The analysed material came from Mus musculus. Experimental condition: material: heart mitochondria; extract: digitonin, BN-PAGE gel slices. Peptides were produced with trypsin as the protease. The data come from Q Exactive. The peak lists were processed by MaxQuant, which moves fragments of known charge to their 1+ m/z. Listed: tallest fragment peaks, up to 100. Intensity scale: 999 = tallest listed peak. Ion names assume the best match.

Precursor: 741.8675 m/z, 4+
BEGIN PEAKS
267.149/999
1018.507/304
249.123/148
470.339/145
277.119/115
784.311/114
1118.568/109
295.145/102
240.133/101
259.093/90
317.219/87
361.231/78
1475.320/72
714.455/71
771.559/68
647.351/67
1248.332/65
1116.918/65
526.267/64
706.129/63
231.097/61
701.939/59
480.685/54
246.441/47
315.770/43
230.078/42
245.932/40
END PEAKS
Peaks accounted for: 230.078: int ND; 231.097: int EE-28; 249.123: int FE-28; 259.093: int EE; 267.149: a2; 277.119: int FE; 295.145: b2; 317.219: y3; 1018.507: y9
Likeliest peptide: FFEEVNDPAKNDALEKVEDDTLQGLK
Est. probability: 60%
Measured neutral mass: 2963.441 Da